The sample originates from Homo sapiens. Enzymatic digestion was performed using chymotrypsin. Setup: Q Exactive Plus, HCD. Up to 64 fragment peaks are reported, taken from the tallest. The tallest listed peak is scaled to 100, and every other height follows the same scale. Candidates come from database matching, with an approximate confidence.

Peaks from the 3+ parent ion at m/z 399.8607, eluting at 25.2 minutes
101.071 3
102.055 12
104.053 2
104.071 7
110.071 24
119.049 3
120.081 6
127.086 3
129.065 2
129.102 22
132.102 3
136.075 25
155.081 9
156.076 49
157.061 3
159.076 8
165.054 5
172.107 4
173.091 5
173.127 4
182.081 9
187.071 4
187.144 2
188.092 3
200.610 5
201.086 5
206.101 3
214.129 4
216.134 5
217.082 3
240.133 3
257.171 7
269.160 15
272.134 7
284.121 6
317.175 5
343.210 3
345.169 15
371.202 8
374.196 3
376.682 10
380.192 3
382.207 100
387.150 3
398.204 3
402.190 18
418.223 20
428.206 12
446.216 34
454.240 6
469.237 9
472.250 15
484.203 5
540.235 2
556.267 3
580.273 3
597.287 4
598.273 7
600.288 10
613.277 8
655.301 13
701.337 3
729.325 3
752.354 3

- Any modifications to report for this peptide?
  No reportable modification.

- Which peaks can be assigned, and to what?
  102.055 = imm E, 104.053 = imm M, 110.071 = imm H, 156.076 = y1, 173.091 = b3²⁺, 214.129 = b2, 269.160 = y2, 272.134 = b5²⁺, 284.121 = internal-PGE, 317.175 = a3, 345.169 = b3, 376.682 = y7²⁺, 380.192 = y3-H2O, 387.150 = internal-GEAE, 398.204 = y3, 418.223 = a4, 428.206 = b4-H2O, 446.216 = b4, 469.237 = y4, 484.203 = internal-PGEAE, 580.273 = y5-H2O, 597.287 = internal-PGEAEI, 598.273 = y5, 600.288 = b6, 655.301 = y6, 701.337 = a7, 729.325 = b7, 752.354 = y7

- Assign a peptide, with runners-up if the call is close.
  RGMTPGEAEIH 0.99

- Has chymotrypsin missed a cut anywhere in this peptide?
  Zero.

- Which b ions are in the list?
  b2, b3, b4, b5, b6 and b7.

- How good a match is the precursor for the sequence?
  The computed m/z is 399.8609; the error is therefore -0.4 ppm.